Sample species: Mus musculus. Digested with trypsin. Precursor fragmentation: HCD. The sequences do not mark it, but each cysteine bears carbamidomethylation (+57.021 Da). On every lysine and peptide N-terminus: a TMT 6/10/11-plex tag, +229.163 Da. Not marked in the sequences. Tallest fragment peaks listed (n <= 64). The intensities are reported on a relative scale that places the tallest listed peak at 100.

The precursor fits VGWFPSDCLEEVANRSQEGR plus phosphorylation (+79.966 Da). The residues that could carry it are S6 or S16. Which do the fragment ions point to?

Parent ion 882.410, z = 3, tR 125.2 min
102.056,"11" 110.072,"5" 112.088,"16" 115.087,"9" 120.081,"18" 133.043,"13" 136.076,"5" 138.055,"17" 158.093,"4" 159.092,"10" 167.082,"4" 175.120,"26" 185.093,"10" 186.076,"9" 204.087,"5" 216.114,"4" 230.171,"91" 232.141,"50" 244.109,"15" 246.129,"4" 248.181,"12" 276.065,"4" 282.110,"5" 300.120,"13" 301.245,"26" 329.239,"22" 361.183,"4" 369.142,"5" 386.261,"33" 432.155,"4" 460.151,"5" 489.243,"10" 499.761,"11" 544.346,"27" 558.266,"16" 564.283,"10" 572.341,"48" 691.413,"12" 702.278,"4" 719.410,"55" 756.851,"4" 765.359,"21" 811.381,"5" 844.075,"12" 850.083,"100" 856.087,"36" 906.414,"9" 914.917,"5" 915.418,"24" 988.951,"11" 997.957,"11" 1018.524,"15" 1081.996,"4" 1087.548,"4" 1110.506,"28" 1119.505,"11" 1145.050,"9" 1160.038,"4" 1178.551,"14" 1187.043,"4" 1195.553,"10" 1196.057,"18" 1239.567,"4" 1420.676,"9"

The modification lies on S16, hence VGWFPSDCLEEVANRS[Phospho]QEGR. b(7) at 1018.524, b(8) at 1178.551 and b(10) at 1420.676: consistent with S16, not with S6.

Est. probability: 99%
Peak labels: cleaved tag = 230.17 | b(4) = 719.41 | y(2) = 232.14 | b(3) = 572.34 | b(2) = 386.26 | a(3) = 544.35 | y(1) = 175.12 | a(1) = 301.25 | b(1) = 329.24 | y(13)-H3PO4^2+ = 765.36 | immonium F = 120.08 | y(5)-H3PO4 = 558.27 | immonium R-NH3 = 112.09 | internal GW = 244.11 | b(7) = 1018.52 | b(8) = 1178.55 | internal PSD = 300.12 | immonium C(cam) = 133.04 | a(4) = 691.41 | y(9)-H3PO4^2+ = 499.76 | immonium E = 102.06 | immonium W = 159.09 | y(4) = 489.24 | y(10)-H3PO4^2+ = 564.28 | internal PS = 185.09 | b(10) = 1420.68 | internal PSDC = 460.15 | y(16)-H3PO4^2+ = 914.92 | internal PSD-H2O = 282.11 | internal PS-H2O = 167.08 | internal PSDCLE = 702.28 | internal GW-CO = 216.11 | internal DC = 276.07 | y(1)-NH3 = 158.09 | y(3) = 361.18